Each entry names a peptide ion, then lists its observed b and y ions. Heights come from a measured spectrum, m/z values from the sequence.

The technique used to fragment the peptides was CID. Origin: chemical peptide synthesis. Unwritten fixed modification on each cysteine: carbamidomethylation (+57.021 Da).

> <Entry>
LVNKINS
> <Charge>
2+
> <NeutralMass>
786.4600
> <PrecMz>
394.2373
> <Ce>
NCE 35
- 213.160 : 34 <b2>
- 220.093 : 3 <y2>
- 327.203 : 2 <b3>
- 333.177 : 8 <y3>
- 337.695 : 3 <y6²⁺>
- 341.716 : 7 <b6²⁺>
- 455.298 : 2 <b4>
- 461.272 : 3 <y4>
- 568.382 : 4 <b5>
- 575.315 : 100 <y5>
- 674.383 : 5 <y6>
- 682.425 : 6 <b6>

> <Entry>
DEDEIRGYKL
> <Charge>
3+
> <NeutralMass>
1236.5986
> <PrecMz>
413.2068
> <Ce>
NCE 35
- 132.102 : 4 <y1>
- 245.077 : 19 <b2>
- 318.695 : 13 <y5²⁺>
- 360.104 : 3 <b3>
- 375.237 : 16 <y6²⁺>
- 379.669 : 3 <b6²⁺>
- 408.180 : 1 <b7²⁺>
- 439.758 : 14 <y7²⁺>
- 480.282 : 5 <y4>
- 489.146 : 5 <b4>
- 497.272 : 100 <y8²⁺>
- 553.759 : 4 <b9²⁺>
- 561.793 : 5 <y9²⁺>

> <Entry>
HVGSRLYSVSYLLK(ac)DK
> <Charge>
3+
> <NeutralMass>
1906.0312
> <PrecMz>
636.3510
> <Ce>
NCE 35
- 237.135 : 7 <b2>
- 262.140 : 1 <y2>
- 407.222 : 1 <b7²⁺>
- 432.245 : 5 <y3>
- 450.738 : 3 <b8²⁺>
- 500.272 : 2 <b9²⁺>
- 537.289 : 2 <b5>
- 543.788 : 7 <b10²⁺>
- 545.329 : 6 <y4>
- 625.320 : 6 <b11²⁺>
- 629.340 : 1 <y10²⁺>
- 658.413 : 5 <y5>
- 681.862 : 7 <b12²⁺>
- 738.404 : 4 <b13²⁺>
- 763.932 : 2 <y12²⁺>
- 807.448 : 2 <y13²⁺>
- 813.437 : 2 <b7>
- 821.477 : 5 <y6>
- 823.457 : 5 <b14²⁺>
- 835.959 : 100 <y14²⁺>
- 880.970 : 6 <b15²⁺>
- 885.493 : 34 <y15²⁺>
- 900.469 : 1 <b8>
- 908.509 : 8 <y7>
- 999.537 : 2 <b9>
- 1007.577 : 1 <y8>
- 1094.609 : 1 <y9>

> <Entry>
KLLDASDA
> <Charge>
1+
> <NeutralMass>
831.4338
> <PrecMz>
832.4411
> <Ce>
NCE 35
- 292.114 : 1 <y3>
- 355.270 : 10 <b3>
- 363.151 : 1 <y4>
- 470.297 : 37 <b4>
- 478.178 : 3 <y5>
- 541.334 : 28 <b5>
- 591.262 : 12 <y6>
- 628.366 : 29 <b6>
- 704.346 : 10 <y7>
- 743.393 : 100 <b7>

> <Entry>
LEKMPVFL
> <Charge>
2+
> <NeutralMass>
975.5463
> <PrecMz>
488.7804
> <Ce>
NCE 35
- 243.134 : 34 <b2>
- 279.170 : 81 <y2>
- 349.699 : 2 <b6²⁺>
- 371.229 : 9 <b3>
- 378.239 : 1 <y3>
- 423.233 : 70 <b7²⁺>
- 432.238 : 3 <y7²⁺>
- 475.292 : 25 <y4>
- 502.269 : 19 <b4>
- 599.322 : 2 <b5>
- 606.332 : 17 <y5>
- 698.391 : 100 <b6>
- 734.427 : 95 <y6>
- 845.459 : 51 <b7>
- 863.470 : 15 <y7>